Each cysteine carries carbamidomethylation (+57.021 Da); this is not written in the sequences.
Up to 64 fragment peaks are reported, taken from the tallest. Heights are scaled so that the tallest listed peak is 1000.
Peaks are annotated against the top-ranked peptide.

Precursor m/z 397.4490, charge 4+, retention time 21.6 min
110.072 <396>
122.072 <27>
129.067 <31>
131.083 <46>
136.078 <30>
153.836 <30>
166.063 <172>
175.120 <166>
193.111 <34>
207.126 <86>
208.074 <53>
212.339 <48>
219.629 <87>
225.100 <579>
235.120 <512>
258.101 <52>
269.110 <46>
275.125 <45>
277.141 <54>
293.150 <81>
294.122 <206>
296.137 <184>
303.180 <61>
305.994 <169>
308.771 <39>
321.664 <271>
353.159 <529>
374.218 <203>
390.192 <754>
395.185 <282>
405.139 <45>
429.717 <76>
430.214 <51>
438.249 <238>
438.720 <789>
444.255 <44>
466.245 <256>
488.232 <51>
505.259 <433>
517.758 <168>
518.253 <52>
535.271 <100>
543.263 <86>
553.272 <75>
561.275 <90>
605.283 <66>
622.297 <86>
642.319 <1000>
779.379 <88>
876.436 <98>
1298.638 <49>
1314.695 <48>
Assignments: imm. H = 110.07, int. AG = 129.07, y1 = 175.12, int. PH-CO = 207.13, b2 = 225.10, int. PH = 235.12, int. HM = 269.11, int. HH = 275.13, b6++ = 277.14, b3 = 296.14, y2 = 303.18, y5++ = 321.66, b4 = 353.16, y3 = 374.22, y6++ = 390.19, a5 = 438.25, y7++ = 438.72, b5 = 466.25, y4-NH3 = 488.23, y4 = 505.26, y9++ = 517.76, b6-H2O = 535.27, b6 = 553.27, y10++ = 561.28, b7-H2O = 622.30, y5 = 642.32, y6 = 779.38, y7 = 876.44
Putative peptide: SHAGLSSAPHHMAQR - 0.99
PTMs: none; Molecular formula: C65H103N25O20S; Calculated monoisotopic mass: 1585.7532 Da; Mass error: +8.6 ppm; Bond coverage: 12 of 14; Protein match: Ankyrin repeat domain-containing protein 55 (ANKRD55, Q3KP44); Protein positions: 455-469; Species: Homo sapiens; Measured neutral mass: 1585.767 Da; Stretches of unproven order: S1-H2, S7-A8

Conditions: The specimen is from Homo sapiens. Precursor fragmentation: HCD.